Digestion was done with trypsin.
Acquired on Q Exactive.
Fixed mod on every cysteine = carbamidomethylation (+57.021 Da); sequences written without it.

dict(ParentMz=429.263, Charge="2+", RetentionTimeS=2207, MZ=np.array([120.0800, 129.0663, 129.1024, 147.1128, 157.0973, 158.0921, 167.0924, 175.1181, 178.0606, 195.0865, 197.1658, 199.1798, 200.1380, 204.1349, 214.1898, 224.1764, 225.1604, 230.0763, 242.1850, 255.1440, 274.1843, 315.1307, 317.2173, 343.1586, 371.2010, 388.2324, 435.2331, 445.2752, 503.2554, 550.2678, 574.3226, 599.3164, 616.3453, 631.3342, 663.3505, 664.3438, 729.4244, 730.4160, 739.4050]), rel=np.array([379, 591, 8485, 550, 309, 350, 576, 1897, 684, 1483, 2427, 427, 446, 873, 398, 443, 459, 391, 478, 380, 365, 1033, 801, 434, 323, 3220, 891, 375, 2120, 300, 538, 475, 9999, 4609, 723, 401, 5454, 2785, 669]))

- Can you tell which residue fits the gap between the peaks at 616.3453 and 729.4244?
  The peaks are 113.0791 apart, matching leucine or isoleucine (L/I) with residue mass 113.0841.

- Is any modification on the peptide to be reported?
  No reportable modification.

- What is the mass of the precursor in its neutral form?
  856.511 Da; that is (m/z − 1.00728) times 2.

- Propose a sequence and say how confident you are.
  KIIDNVR (confidence 99%)

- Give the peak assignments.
  158.0921 is y1-NH3 | 175.1181 is y1 | 214.1898 is a2 | 224.1764 is b2-H2O | 225.1604 is b2-NH3 | 230.0763 is internal DN | 242.1850 is b2 | 274.1843 is y2 | 343.1586 is internal IDN | 371.2010 is y3-NH3 | 388.2324 is y3 | 503.2554 is y4 | 599.3164 is y5-NH3 | 616.3453 is y5 | 729.4244 is y6

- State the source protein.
  Cytoplasmic dynein 1 heavy chain 1 (Dync1h1, P38650), residues 2284 to 2290 (other genes whose proteins hold it: 1).